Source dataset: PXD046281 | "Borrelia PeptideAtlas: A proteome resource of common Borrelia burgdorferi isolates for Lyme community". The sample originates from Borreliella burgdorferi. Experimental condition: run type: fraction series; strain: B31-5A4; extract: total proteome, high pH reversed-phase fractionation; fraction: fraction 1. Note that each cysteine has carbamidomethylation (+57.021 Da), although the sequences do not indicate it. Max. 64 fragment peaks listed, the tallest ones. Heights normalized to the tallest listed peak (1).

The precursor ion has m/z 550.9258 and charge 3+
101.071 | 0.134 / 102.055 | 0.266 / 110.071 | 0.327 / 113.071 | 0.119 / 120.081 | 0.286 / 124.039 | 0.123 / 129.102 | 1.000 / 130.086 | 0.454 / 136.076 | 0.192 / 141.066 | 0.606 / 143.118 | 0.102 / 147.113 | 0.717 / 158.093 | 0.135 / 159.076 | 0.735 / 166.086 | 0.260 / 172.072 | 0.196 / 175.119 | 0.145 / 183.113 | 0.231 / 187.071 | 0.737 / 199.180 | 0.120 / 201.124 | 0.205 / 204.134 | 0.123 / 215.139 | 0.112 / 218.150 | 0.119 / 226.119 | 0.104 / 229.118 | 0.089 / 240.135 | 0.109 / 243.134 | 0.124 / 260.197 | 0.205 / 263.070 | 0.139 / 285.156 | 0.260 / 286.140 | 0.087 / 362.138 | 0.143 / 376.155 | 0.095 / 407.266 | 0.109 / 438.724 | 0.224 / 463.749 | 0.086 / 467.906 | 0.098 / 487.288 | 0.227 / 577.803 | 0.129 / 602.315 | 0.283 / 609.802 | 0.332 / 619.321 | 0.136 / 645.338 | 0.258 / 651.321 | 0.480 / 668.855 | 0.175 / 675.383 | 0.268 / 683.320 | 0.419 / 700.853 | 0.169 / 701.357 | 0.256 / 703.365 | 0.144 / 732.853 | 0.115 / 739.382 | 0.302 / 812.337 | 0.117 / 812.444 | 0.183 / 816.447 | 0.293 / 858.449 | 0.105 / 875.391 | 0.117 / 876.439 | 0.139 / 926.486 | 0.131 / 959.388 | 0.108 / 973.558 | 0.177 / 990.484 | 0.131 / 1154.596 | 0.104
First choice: GEVM(ox)DLNHGQM(ox)FLK
P(correct): 99%
Could also be: -
Mods: oxidation on M4 and oxidation on M11; Formula: C70H111N19O23S2; Monoisotopic mass: 1649.7542 Da; Error: +0.9 ppm; Measured neutral mass: 1649.756 Da; Residues whose order the peaks leave open: G1-E2, D5-L6, G9-M11
Peak annotations:
101.071 | 0.134 = imm(Q) / 102.055 | 0.266 = imm(E) / 110.071 | 0.327 = imm(H) / 113.071 | 0.119 = none / 120.081 | 0.286 = imm(F) / 124.039 | 0.123 = none / 129.102 | 1.000 = y1-H2O / 130.086 | 0.454 = y1-NH3 / 136.076 | 0.192 = none / 141.066 | 0.606 = none / 143.118 | 0.102 = none / 147.113 | 0.717 = y1 / 158.093 | 0.135 = none / 159.076 | 0.735 = a2 / 166.086 | 0.260 = none / 172.072 | 0.196 = none / 175.119 | 0.145 = none / 183.113 | 0.231 = none / 187.071 | 0.737 = b2 / 199.180 | 0.120 = none / 201.124 | 0.205 = none / 204.134 | 0.123 = y3++ / 215.139 | 0.112 = none / 218.150 | 0.119 = none / 226.119 | 0.104 = none / 229.118 | 0.089 = none / 240.135 | 0.109 = none / 243.134 | 0.124 = none / 260.197 | 0.205 = y2 / 263.070 | 0.139 = none / 285.156 | 0.260 = none / 286.140 | 0.087 = b3 / 362.138 | 0.143 = int. VM(ox)D / 376.155 | 0.095 = int. EVM(ox) / 407.266 | 0.109 = y3 / 438.724 | 0.224 = y7++ / 463.749 | 0.086 = none / 467.906 | 0.098 = none / 487.288 | 0.227 = none / 577.803 | 0.129 = y10-CH4SO++ / 602.315 | 0.283 = none / 609.802 | 0.332 = y10++ / 619.321 | 0.136 = none / 645.338 | 0.258 = none / 651.321 | 0.480 = y11-CH4SO++ / 668.855 | 0.175 = none / 675.383 | 0.268 = y6-CH4SO / 683.320 | 0.419 = y11++ / 700.853 | 0.169 = y12-CH4SO++ / 701.357 | 0.256 = y12-CH4SO++ isotope / 703.365 | 0.144 = none / 732.853 | 0.115 = y12++ / 739.382 | 0.302 = y6 / 812.337 | 0.117 = none / 812.444 | 0.183 = y7-CH4SO / 816.447 | 0.293 = none / 858.449 | 0.105 = none / 875.391 | 0.117 = none / 876.439 | 0.139 = y7 / 926.486 | 0.131 = y8-CH4SO / 959.388 | 0.108 = none / 973.558 | 0.177 = none / 990.484 | 0.131 = y8 / 1154.596 | 0.104 = y10-CH4SO